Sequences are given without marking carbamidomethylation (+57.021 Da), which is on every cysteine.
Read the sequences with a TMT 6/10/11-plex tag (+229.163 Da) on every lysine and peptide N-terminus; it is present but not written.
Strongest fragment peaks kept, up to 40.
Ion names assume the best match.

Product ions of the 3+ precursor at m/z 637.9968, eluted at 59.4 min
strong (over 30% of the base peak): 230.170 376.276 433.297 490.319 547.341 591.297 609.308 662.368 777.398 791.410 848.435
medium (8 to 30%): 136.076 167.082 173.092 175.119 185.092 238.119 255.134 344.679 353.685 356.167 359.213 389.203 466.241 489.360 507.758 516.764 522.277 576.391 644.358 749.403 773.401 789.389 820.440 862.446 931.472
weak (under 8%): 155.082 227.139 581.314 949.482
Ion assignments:
136.076: immonium Y
155.082: internal-AT-H2O
167.082: internal-SP-H2O
173.092: internal-AT
185.092: internal-SP
230.170: whole tag
359.213: b1+
376.276: y1+
433.297: y2+
490.319: y3+
522.277: b2+
547.341: y4+
581.314: a3+
591.297: b3-H2O+
609.308: b3+
662.368: y5+
749.403: a5+
773.401: y6-H2O+
777.398: b5+
791.410: y6+
820.440: a6+
848.435: b6+
862.446: y7+
931.472: b7-H2O+
949.482: b7+
Call: EYSPAATTAEN(+0.98)GGGK
Posterior probability: 99%
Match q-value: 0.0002
Source protein: Sodium/potassium-transporting ATPase subunit alpha-2 (Atp1a2, Q6PIE5)
Position in protein: 8-22
Species: Mus musculus
Measured neutral mass: 1910.969 Da

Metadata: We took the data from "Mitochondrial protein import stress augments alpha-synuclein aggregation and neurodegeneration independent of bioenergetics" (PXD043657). Species of origin: Mus musculus. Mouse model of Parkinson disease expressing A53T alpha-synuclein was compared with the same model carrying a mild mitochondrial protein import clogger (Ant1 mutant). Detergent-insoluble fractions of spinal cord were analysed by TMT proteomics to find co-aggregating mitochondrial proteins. Recorded for this sample: material: spinal cord, Triton X-100 insoluble fraction; extract: 0.5% Triton X-100 insoluble fraction. Proteins were digested with trypsin. Spectra from Orbitrap Fusion Lumos.